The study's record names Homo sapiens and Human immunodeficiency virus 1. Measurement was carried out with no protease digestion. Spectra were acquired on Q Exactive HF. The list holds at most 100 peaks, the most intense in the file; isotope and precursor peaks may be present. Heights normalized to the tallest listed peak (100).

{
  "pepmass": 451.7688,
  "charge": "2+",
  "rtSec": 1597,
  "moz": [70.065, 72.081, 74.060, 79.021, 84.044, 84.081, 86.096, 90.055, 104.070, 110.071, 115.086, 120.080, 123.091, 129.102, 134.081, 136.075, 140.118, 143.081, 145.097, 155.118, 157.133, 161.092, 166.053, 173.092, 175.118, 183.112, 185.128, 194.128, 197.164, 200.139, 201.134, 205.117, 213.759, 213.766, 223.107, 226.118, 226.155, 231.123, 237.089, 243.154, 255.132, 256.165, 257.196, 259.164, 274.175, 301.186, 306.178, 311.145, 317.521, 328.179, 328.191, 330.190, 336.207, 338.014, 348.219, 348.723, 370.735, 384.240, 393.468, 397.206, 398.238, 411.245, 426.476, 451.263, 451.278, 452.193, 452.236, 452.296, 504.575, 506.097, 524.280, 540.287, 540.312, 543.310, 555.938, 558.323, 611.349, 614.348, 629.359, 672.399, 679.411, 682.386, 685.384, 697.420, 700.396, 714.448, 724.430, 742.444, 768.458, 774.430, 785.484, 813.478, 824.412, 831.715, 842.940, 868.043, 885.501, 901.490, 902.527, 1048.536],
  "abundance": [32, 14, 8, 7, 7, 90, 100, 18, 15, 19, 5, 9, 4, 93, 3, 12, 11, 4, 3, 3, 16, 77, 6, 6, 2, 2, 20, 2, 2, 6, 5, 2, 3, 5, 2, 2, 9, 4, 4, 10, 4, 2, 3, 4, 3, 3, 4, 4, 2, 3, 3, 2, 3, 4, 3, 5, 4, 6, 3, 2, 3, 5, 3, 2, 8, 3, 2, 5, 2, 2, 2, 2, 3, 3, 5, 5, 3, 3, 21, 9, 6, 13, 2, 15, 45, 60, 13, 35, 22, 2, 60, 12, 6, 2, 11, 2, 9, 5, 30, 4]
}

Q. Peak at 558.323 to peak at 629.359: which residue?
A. The residue mass of alanine (A) is 71.037, which matches the gap of 71.036.

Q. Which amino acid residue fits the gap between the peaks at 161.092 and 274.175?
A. Subtraction gives 113.083, which matches the residue mass of leucine or isoleucine (L/I) (113.084).

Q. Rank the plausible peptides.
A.
  KAKETALAA (0.99)

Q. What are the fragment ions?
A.
74.060  immonium T
84.044  immonium E-H2O
84.081  immonium K-NH3
86.096  immonium L/I
90.055  y1
143.081  y2-H2O
161.092  y2
183.112  b2-NH3
200.139  b2
256.165  y3-H2O
274.175  y3
306.178  b6-H2O 2+
398.238  b8-H2O 2+
540.312  b5-H2O
558.323  b5
611.349  b6-H2O
629.359  b6
685.384  y7-H2O
714.448  a7
724.430  b7-H2O
742.444  b7
774.430  y8
785.484  a8
813.478  b8
902.527  precursor

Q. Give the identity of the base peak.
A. The signal at m/z 86.096 is annotated immonium L/I: the immonium ion of leucine or isoleucine.

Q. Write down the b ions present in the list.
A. b2, b5, b6, b7 and b8.

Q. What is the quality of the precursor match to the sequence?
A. Using the theoretical m/z of 451.7689, one obtains an error of -0.3 ppm.